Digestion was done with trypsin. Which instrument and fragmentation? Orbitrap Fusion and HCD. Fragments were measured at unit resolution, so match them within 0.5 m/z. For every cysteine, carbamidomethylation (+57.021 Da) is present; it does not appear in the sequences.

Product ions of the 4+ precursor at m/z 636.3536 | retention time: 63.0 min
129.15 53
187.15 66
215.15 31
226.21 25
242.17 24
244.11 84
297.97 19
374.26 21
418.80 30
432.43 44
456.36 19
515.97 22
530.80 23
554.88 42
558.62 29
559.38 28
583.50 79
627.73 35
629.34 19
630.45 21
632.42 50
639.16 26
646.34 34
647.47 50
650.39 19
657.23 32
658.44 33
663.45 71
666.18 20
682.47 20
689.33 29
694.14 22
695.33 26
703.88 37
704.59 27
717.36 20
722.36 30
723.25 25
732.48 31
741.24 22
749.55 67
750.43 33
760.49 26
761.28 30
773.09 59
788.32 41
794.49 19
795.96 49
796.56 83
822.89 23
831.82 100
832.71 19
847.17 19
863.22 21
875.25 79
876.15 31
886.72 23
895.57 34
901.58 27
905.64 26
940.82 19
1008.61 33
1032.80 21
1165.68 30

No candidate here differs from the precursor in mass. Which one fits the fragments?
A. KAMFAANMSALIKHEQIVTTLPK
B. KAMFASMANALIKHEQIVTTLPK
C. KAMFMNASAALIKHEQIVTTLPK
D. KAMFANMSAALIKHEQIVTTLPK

D, i.e. KAMFANMSAALIKHEQIVTTLPK. The b and y ions that match come to 16 for A, 16 for B, 21 for C and 23 for D.

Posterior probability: 99%
Assigned peaks:
129.15  y1-H2O
226.21  y2-H2O
244.11  y2
554.88  y15+++
583.50  y10++
627.73  y17+++
629.34  b17+++
647.47  y11++
658.44  y6
663.45  b6
689.33  b13++ or y19+++
703.88  y12++
760.49  y13++
794.49  b7
795.96  y14++
831.82  y15++
875.25  y16++
886.72  b16++
940.82  y17++
1165.68  y10